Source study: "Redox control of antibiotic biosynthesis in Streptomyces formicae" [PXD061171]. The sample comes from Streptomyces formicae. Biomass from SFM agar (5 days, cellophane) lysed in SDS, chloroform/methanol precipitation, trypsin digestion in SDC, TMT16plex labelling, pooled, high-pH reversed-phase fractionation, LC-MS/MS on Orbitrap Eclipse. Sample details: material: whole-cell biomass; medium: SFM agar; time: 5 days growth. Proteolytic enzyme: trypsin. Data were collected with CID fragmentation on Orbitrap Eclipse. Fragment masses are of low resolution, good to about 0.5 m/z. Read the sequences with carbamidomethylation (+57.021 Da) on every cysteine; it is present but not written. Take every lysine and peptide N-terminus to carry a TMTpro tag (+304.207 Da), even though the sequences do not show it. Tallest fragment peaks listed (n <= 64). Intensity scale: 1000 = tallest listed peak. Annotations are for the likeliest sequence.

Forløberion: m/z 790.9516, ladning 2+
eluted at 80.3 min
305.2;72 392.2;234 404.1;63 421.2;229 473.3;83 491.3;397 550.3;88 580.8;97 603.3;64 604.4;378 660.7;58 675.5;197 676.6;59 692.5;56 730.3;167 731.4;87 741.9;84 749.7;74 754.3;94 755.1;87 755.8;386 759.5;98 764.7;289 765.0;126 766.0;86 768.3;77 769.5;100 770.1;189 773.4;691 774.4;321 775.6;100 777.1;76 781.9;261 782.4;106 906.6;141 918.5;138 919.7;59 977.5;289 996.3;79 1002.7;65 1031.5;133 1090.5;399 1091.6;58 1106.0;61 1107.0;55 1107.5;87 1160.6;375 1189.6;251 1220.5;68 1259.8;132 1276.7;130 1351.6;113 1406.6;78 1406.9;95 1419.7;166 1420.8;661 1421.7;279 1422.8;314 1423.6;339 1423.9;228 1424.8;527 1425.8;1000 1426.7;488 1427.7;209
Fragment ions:
421.2  y3 +VFR
550.3  y4 +E
906.6  y7 +DQI
977.5  y8 +A
1090.5  y9 +I
1189.6  y10 +V
392.2  b1 +S
491.3  b2 +V
604.4  b3 +I
675.5  b4 +A
918.5  b6 +DQ
1031.5  b7 +I
1160.6  b8 +E
1259.8  b9 +V
305.2  y2-17
404.1  y3-17
473.3  b2-18
781.9  prec-18^2
676.6  b4+i
919.7  b6+i
1091.6  y9+i
Candidates, best first:
1. SVIADQIEVFR - 0.99
Explained intensity: 32% | Protein: Peptidase M14 domain-containing protein (KY5_2482, A0A291Q6T9) | Residues: 418-428 | Organism: Streptomyces formicae | Order not fixed by the main ion series: D5-Q6, F10-R11